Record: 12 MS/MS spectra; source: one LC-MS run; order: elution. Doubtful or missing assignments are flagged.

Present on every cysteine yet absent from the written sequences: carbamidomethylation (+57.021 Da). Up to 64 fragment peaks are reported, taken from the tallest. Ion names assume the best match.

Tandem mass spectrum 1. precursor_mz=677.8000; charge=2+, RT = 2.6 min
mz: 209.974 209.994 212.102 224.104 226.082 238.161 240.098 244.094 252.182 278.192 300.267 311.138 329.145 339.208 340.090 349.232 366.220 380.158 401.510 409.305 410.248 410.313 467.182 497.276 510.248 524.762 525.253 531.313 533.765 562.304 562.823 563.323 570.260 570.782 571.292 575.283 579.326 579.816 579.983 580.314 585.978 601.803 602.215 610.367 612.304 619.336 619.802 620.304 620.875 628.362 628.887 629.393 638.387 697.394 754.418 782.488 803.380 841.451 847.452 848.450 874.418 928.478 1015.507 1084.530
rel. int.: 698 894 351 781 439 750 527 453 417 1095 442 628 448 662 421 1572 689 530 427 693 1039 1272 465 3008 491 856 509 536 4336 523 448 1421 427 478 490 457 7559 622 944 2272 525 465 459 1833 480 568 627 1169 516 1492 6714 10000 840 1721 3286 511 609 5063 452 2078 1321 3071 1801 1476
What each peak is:
mz,ion
238.161,y2
339.208,y3
410.248,y4
497.276,y5
610.367,y6
697.394,y7
754.418,y8
841.451,y9
928.478,y10
1015.507,y11
340.090,b3
1084.530,y12-98
329.145,b4-98
Suggested sequence: ATS(+79.97)SSSGSLSATGR(+6.02) (probable); or AT(+79.97)SSSSGSLSATGR(+6.02) (unlikely)
These differ only in where the modification sits.
Mods: phosphorylation on S3 and a heavy SILAC label on R14
Chemical formula: C42[13C]6H86N17O26P
Order not shown by the fragments: A1-S3, G13-R14

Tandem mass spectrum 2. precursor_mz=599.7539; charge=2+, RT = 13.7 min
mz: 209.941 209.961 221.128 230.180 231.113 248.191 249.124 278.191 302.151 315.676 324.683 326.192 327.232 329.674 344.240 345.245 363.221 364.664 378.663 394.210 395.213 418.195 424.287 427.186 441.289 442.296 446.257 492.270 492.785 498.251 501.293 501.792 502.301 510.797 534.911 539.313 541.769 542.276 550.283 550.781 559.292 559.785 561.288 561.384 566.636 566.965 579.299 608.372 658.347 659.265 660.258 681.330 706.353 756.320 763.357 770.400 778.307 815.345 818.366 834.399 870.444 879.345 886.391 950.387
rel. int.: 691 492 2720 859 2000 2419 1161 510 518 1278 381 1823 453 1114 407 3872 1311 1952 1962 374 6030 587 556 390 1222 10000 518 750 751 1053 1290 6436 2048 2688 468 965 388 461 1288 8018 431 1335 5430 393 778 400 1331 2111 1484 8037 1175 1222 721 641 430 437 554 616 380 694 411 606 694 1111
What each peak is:
mz,ion
363.221,y3
778.307,y6
879.345,y7
950.387,y8
249.124,b2
446.257,y4-98
886.391,y8-64
231.113,b2-18
302.151,b3-18
221.128,a2
Suggested sequence: FTATM(+15.99)ST(+79.97)PDK(+4.03) (possible); or FTATM(+15.99)S(+79.97)TPDK(+4.03) (unlikely)
These differ only in where the modification sits.

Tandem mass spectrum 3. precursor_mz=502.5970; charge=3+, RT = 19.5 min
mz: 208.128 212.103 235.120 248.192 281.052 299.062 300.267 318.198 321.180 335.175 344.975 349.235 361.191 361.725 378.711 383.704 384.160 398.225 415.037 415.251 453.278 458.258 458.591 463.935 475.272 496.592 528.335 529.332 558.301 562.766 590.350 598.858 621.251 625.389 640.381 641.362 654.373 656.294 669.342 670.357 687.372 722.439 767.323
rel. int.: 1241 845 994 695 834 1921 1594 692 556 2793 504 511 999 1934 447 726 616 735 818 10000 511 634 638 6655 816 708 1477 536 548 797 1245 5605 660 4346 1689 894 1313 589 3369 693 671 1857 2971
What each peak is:
mz,ion
318.198,y2
415.251,y3
208.128,y3^2
528.335,y4
625.389,y5
722.439,y6
361.725,y6^2
598.858,y10^2
398.225,y3-17
590.350,y10-17^2
640.381,y11-98^2
212.103,b2-98
767.323,b6-17
384.160,b6-17^2
496.592,prec-18^3
235.120,PH internal
475.272,PSR(+6.02)Q internal
Suggested sequence: QT(+79.97)PSR(+6.02)QPPLPHR(+6.02) (confident)
Mods: phosphorylation on T2, a heavy SILAC label on R5 and a heavy SILAC label on R12
Chemical formula: C49[13C]12H101N22O20P
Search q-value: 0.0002
Order not shown by the fragments: Q1-T2, P3-Q6, H11-R12

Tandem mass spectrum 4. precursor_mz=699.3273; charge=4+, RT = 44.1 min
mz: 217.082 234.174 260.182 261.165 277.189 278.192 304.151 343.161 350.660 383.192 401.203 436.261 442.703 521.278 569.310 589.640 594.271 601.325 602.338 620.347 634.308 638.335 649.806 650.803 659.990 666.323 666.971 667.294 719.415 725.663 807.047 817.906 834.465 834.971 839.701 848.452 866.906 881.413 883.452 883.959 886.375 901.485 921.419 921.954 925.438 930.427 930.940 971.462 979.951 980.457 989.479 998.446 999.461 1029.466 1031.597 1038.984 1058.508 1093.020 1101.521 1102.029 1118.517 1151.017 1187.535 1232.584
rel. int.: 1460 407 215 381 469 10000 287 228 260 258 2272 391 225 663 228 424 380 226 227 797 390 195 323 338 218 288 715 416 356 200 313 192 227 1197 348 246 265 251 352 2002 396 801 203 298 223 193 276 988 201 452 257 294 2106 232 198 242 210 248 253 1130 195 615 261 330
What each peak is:
mz,ion
278.192,y2
521.278,y5
620.347,y6
719.415,y7
848.452,y8
217.082,b2
1118.517,b10
839.701,b23^3
260.182,y2-18
261.165,y2-17
602.338,y6-18
1187.535,b11-98
594.271,b11-98^2
1038.984,b19-98^2
343.161,VGAD internal
Suggested sequence: SESGTDLR(+6.02)EHS(+79.97)PSESEK(+4.03)EVVGADPR(+6.02) (likely)

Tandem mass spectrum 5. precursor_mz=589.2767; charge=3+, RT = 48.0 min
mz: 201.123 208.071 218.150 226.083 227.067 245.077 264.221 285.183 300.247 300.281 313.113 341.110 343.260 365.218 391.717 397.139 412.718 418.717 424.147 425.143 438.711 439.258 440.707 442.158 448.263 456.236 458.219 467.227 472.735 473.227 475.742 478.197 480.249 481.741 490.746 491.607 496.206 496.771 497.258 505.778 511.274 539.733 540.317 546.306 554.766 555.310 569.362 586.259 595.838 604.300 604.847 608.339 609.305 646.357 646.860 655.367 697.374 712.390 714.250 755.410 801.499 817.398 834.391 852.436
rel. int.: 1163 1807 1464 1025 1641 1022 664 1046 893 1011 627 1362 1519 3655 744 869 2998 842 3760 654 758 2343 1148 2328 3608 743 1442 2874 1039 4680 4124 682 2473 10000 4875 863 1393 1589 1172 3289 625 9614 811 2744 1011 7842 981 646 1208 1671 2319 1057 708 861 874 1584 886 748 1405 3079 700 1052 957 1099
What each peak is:
mz,ion
343.260,y2
569.362,y4
285.183,y4^2
440.707,y7^2
497.258,y8^2
554.766,y9^2
604.300,y10^2
245.077,b2
391.717,y7-98^2
448.263,y8-98^2
505.778,y9-98^2
555.310,y10-98^2
604.847,y11-98^2
655.367,y12-98^2
712.390,y13-98^2
227.067,b2-18
341.110,b3-18
442.158,b4-18
425.143,IGSS(+79.97) internal
Suggested sequence: EDNTVVDIGSS(+79.97)PER(+6.02)R(+6.02) (likely); or EDNTVVDIGS(+79.97)SPER(+6.02)R(+6.02) (unlikely)
These differ only in where the modification sits.

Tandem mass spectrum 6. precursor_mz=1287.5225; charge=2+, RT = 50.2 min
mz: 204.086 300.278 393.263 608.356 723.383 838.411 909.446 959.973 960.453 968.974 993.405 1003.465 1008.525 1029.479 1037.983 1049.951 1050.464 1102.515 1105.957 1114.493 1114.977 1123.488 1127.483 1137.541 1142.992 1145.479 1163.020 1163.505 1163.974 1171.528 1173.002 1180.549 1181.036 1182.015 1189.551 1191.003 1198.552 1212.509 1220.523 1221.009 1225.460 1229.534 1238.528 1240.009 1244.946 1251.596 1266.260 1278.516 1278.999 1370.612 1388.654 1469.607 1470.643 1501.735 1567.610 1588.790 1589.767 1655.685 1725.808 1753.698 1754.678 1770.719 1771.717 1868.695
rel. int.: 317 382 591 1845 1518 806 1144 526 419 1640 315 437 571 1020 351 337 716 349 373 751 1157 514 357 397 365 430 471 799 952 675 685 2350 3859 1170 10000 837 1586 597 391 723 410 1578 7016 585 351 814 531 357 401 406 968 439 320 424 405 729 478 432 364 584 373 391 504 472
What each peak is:
mz,ion
393.263,y3
608.356,y5
723.383,y6
838.411,y7
909.446,y8
1008.525,y9
1137.541,y10
1251.596,y11
1388.654,y12
1501.735,y13
1588.790,y14
1725.808,y15
968.974,y17^2
959.973,y17-18^2
960.453,y17-17^2
1003.465,y18-98^2
1225.460,b11-98
1567.610,b14-98
1753.698,b16-98
1868.695,b17-98
1238.528,prec-98^2
1278.516,prec-18^2
1278.999,prec-17^2
Suggested sequence: S(+79.97)SESS(+79.97)PNHSLHNEVADDSQLEK(+4.03) (likely); or SSES(+79.97)S(+79.97)PNHSLHNEVADDSQLEK(+4.03) (unlikely); or SS(+79.97)ESS(+79.97)PNHSLHNEVADDSQLEK(+4.03) (unlikely); or S(+79.97)SES(+79.97)SPNHSLHNEVADDSQLEK(+4.03) (unlikely)
These differ only in where the modification sits.

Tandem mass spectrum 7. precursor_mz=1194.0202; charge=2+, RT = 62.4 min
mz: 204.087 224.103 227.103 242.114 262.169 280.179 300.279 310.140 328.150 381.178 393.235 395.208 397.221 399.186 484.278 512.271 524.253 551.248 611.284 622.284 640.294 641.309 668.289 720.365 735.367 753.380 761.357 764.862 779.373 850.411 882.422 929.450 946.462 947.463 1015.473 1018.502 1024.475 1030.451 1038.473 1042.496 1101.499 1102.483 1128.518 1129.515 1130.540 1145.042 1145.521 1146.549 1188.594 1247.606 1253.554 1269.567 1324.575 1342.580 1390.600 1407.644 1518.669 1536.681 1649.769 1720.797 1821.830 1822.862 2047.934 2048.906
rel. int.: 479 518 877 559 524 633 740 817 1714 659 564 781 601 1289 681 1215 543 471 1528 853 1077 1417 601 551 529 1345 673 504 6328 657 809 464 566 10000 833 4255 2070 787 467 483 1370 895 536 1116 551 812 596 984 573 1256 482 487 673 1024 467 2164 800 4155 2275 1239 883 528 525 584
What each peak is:
mz,ion
280.179,y2
395.208,y3
524.253,y4
611.284,y5
779.373,y7
850.411,y8
947.463,y9
1018.502,y10
1146.549,y11
1247.606,y12
1407.644,y13
1536.681,y14
1649.769,y15
1720.797,y16
1821.830,y17
2047.934,y19
1024.475,y19^2
262.169,y2-18
761.357,y7-18
929.450,y9-18
1129.515,y11-17
1390.600,y13-17
1518.669,y14-18
1015.473,y19-18^2
1101.499,y21-18^2
242.114,b3-98
640.294,b7-98
753.380,b8-98
882.422,b9-98
1342.580,b13-98
1145.042,prec-98^2
227.103,PE internal
310.140,PET-18 internal
328.150,PET internal
399.186,TAPE internal
512.271,PETAI internal
Suggested sequence: S(+79.97)TAPETAIECTQAPAPASEDEK(+4.03) (possible); or ST(+79.97)APETAIECTQAPAPASEDEK(+4.03) (possible)
These differ only in where the modification sits.

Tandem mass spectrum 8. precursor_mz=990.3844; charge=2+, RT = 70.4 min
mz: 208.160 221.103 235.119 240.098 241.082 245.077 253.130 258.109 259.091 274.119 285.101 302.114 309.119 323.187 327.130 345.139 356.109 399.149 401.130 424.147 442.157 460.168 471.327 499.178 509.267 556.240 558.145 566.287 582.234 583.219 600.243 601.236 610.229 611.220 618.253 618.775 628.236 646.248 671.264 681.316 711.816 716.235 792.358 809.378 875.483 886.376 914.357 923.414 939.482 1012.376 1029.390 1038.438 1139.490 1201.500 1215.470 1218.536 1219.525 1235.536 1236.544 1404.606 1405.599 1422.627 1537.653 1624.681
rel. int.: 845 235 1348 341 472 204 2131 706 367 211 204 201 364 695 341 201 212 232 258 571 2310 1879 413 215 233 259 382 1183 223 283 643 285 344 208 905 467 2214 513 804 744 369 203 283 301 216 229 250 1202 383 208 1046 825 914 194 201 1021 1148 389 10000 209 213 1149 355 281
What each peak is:
mz,ion
208.160,y2
323.187,y3
509.267,y4
566.287,y5
681.316,y6
809.378,y7
923.414,y8
1038.438,y9
1139.490,y10
1236.544,y11
618.775,y11^2
1422.627,y12
711.816,y12^2
1537.653,y13
1624.681,y14
558.145,b5
1218.536,y11-18
1219.525,y11-17
1404.606,y12-18
1405.599,y12-17
258.109,b3-98
345.139,b4-98
460.168,b5-98
646.248,b6-98
274.119,DW-28 internal
302.114,DW internal
556.240,PTDNQ internal
671.264,PTDNQD internal
Suggested sequence: S(+79.97)STSDWPTDNQDGWDGK(+4.03) (possible); or SS(+79.97)TSDWPTDNQDGWDGK(+4.03) (possible); or SST(+79.97)SDWPTDNQDGWDGK(+4.03) (unlikely)
These differ only in where the modification sits.

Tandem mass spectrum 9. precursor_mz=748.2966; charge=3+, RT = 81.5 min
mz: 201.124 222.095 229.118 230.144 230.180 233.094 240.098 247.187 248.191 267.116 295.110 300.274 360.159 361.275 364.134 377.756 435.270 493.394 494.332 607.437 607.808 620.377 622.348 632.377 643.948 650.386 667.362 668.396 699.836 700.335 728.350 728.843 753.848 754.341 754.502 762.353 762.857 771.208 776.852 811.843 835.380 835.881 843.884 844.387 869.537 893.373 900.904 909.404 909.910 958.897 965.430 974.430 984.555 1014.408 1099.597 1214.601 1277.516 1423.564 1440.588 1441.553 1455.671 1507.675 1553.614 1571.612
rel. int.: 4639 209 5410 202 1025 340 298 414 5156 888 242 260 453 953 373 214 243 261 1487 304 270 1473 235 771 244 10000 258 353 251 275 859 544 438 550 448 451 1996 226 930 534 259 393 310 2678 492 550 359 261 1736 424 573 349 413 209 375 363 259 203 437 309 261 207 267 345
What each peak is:
mz,ion
248.191,y2
361.275,y3
493.394,y4
607.437,y5
754.502,y6
377.756,y6^2
869.537,y7
435.270,y7^2
984.555,y8
1099.597,y9
1214.601,y10
607.808,y10^2
229.118,b2
360.159,b3
230.180,y2-18
699.836,y12-98^2
1455.671,y13-98
728.350,y13-98^2
811.843,y14-98^2
893.373,y15-98^2
958.897,y16-98^2
201.124,a2
267.116,MY-28 internal
295.110,MY internal
700.335,y12-98^2 isotope
Suggested sequence: VEMYS(+79.97)GS(+79.97)DDDDDFNK(+4.03)LPK(+4.03) (confident)
Mods: phosphorylation on S5, phosphorylation on S7, a SILAC label on K15 and a SILAC label on K18
Chemical formula: C88H125[2H]8N21O41P2S
Order not shown by the fragments: V1-E2, Y4-D8, P17-K18

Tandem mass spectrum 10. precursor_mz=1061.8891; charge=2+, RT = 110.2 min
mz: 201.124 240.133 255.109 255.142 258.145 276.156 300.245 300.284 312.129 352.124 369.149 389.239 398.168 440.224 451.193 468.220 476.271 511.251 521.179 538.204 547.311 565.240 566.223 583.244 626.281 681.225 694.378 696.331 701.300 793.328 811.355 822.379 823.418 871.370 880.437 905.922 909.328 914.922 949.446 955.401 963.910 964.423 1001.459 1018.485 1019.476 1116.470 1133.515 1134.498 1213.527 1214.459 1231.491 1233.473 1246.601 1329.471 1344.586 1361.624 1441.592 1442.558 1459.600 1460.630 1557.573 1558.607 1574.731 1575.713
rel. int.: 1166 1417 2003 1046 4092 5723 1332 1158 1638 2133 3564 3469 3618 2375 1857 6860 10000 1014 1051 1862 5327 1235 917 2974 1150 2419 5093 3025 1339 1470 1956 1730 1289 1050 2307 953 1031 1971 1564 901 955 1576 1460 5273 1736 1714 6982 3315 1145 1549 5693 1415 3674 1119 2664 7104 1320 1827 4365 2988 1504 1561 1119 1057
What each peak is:
mz,ion
276.156,y2
389.239,y3
476.271,y4
547.311,y5
694.378,y6
823.418,y7
880.437,y8
1214.459,y10
1329.471,y11
1442.558,y12
1557.573,y13
681.225,b7
909.328,b9
258.145,y2-18
949.446,y9-98
1116.470,y10-98
1231.491,y11-98
1344.586,y12-98
1459.600,y13-98
255.109,b3-98
312.129,b4-98
369.149,b5-98
468.220,b6-98
583.244,b7-98
696.331,b8-98
811.355,b9-98
201.124,SI internal
Suggested sequence: ANS(+79.97)GGVDLDS(+79.97)S(+79.97)GEFASIEK (probable)
Mods: phosphorylation on S3, phosphorylation on S10 and phosphorylation on S11
Chemical formula: C78H126N21O42P3
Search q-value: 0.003
Order not shown by the fragments: A1-V6, E18-K19

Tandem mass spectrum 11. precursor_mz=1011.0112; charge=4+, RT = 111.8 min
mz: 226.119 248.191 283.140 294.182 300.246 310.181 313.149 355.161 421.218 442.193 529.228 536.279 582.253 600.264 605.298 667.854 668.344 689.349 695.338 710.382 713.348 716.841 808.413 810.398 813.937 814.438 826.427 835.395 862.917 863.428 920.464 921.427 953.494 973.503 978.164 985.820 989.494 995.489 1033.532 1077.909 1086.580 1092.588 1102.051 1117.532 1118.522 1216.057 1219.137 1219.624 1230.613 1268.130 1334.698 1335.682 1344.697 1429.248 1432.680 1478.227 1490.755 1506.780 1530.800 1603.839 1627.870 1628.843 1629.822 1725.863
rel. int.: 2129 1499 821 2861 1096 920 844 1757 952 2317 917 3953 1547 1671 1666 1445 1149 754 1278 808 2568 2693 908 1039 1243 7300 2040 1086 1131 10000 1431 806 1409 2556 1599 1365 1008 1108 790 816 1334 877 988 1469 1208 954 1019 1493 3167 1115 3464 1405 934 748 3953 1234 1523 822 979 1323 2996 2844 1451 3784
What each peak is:
mz,ion
310.181,y2
536.279,y4
835.395,y6
1432.680,y12
716.841,y12^2
1725.863,y15
863.428,y15^2
1268.130,y23^2
920.464,y25^3
1478.227,y27^2
985.820,y27^3
313.149,b3
442.193,b4
529.228,b5
600.264,b6
713.348,b7
826.427,b8
973.503,b9
1086.580,b10
710.382,b13^2
1506.780,b14
1603.839,b15
989.494,b19^2
1102.051,b21^2
421.218,y3-18
605.298,y5-98
1334.698,y12-98
667.854,y12-98^2
1530.800,y14-98
1627.870,y15-98
814.438,y15-98^2
1219.137,y23-98^2
1429.248,y27-98^2
582.253,b6-18
695.338,b7-18
808.413,b8-18
1344.697,b26-18^2
226.119,PQ internal
283.140,GPQ internal
294.182,PPV internal
355.161,PQE internal
Suggested sequence: SPQESALLFIPVHSPSTEGPQLPPVPAATQEK(+4.03)S(+79.97)PEER(+6.02) (confident)
Mods: a SILAC label on K32, phosphorylation on S33 and a heavy SILAC label on R37
Chemical formula: C169[13C]6H273[2H]4N46O61P
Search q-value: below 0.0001
Order not shown by the fragments: S1-Q3, P11-V12, S16-G19, P20-Q21, P23-V25, P26-E31, K32-S33, P34-E35, E36-R37

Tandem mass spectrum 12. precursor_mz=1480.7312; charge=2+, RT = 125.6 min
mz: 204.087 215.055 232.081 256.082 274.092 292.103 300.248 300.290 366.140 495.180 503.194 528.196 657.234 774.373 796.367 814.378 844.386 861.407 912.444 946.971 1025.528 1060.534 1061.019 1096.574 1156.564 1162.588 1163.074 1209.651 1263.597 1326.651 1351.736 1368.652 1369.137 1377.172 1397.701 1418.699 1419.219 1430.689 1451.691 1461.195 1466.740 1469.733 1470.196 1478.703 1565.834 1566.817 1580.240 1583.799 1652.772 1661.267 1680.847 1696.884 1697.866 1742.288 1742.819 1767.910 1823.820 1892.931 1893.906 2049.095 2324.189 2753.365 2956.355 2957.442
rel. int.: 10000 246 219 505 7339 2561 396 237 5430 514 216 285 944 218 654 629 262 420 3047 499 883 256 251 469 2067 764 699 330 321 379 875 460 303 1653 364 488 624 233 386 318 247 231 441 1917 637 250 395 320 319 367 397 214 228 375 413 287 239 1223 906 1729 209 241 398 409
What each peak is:
mz,ion
774.373,y7
1156.564,y11
1326.651,y13
1397.701,y14
1583.799,y16
1696.884,y17
1767.910,y18
2049.095,y21
503.194,b5-18
814.378,b8-98
Suggested sequence: ASQSM(+15.99)PT(+79.97)IPALALSVAGIPGLDEANTSPR (possible); or ASQS(+79.97)M(+15.99)PTIPALALSVAGIPGLDEANTSPR (unlikely); or AS(+79.97)QSM(+15.99)PTIPALALSVAGIPGLDEANTSPR (unlikely)
These differ only in where the modification sits.

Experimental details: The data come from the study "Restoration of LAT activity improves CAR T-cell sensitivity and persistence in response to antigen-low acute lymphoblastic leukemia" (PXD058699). The sample was obtained from Homo sapiens. The study asks why CD22BBz CAR T-cells respond poorly to antigen-low leukemia, using SILAC phosphoproteomics. CD22BBz CAR Jurkat cells were co-incubated for 15 minutes with NALM6 cells expressing wild-type or low CD22. Heavy and light CAR-Jurkat cells were mixed per replicate, with label-flip in two of four replicates. Sample details: strain: Jurkat (CD22BBz CAR clone) co-incubated with NALM6; material: cells; time: 15 min co-incubation; extract: phosphopeptides (TiO2 and Fe-NTA enrichment); fraction: high pH fraction 5. The protease here was trypsin. MS2 spectra: HCD, acquired on Q Exactive HF-X.